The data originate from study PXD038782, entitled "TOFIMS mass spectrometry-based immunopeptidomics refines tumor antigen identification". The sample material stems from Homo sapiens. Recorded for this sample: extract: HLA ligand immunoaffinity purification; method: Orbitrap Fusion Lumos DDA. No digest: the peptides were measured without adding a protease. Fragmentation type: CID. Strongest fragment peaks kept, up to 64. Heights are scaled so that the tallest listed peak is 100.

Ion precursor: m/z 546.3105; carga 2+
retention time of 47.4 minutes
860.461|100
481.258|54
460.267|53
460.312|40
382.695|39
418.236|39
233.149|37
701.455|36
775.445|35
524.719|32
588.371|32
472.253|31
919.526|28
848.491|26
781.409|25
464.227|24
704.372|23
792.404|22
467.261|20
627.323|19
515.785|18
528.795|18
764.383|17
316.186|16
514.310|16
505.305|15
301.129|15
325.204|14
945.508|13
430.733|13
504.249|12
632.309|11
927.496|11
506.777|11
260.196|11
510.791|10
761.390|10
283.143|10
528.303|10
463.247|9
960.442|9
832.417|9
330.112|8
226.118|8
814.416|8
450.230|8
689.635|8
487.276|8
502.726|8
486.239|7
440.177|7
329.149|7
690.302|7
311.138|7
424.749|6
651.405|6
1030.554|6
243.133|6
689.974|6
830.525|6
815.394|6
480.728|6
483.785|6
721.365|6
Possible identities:
1. ATAM[+15.9949]LQSLLK, probability 99%
Modifications: oxidation on M4
Calculated monoisotopic mass: 1090.6056 Da
Mass error: +0.7 ppm
Share of listed intensity explained: 30%
Cleavages seen: 8 of 9
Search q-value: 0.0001
From protein: Unconventional myosin-VI (MYO6, Q9UM54)
Residues: 1285-1294
Annotated peaks:
ion	m/z
b3-H2O	226.118
y2	260.196
y7²⁺	424.749
y8²⁺	460.267
y4	460.312
b5-H2O	486.239
b5	504.249
y9²⁺	510.791
parent-CH4SO²⁺	514.310
y5	588.371
b6	632.309
y6	701.455
b8-H2O	814.416
b8-NH3	815.394
b8	832.417
y7	848.491
y8	919.526
b9-H2O	927.496
b9	945.508